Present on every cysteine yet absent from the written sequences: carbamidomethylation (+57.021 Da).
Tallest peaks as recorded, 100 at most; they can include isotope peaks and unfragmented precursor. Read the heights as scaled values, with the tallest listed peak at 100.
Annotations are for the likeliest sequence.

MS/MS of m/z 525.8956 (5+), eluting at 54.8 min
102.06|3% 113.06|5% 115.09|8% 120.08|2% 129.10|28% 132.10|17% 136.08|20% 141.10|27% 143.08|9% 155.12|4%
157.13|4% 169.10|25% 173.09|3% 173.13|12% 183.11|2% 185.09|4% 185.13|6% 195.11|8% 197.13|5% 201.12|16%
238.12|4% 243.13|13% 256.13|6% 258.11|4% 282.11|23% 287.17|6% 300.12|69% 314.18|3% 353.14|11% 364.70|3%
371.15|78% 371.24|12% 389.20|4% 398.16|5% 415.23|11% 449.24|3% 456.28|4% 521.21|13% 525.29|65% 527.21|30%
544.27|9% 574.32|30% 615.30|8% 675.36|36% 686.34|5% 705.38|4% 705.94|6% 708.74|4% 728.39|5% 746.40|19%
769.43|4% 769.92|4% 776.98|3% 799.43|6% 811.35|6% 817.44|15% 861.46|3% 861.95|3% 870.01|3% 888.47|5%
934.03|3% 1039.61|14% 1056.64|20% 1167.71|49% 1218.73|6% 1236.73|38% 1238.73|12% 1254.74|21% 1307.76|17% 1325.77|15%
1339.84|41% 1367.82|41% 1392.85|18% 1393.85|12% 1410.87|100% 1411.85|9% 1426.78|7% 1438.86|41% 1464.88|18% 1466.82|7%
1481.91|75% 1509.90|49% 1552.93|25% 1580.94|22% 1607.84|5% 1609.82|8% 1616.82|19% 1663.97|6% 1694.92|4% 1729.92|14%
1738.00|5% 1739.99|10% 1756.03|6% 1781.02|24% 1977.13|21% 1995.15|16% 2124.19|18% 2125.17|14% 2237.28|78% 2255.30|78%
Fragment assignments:
102.06  imm E
120.08  imm F
132.10  y1
141.10  a2
169.10  b2
238.12  b3-H2O
243.13  y2-H2O
256.13  b3
282.11  PSD-H2O internal
287.17  TGK internal
300.12  PSD internal
314.18  GKQ internal
353.14  b4-H2O
364.70  y7-H2O++
371.15  b4
389.20  y3
415.23  TGKQ internal
574.32  y5
675.36  y6
705.38  b12++
728.39  y7-H2O
746.40  y7
769.43  b13++
799.43  y8-H2O
817.44  y8
888.47  y9
1607.84  b14-NH3
1738.00  b15
2237.28  b21
2255.30  y20
Proposed peptides:
  APSDPRLRQFLQKSLAAATGKQEL, confident
Explained intensity: 34%
Backbone bonds with an ion: 12 of 23
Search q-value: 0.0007
From protein: Somatostatin (Sst, P60041)
Protein positions: 25-48
Residues the ladder does not order: A1-P2, P5-Q12, S14-L15, G20-K21, Q22-E23

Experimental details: The study's record names Homo sapiens and Mus musculus. Enzyme: none (no digestion step). Measurements were performed with Q Exactive as the instrument.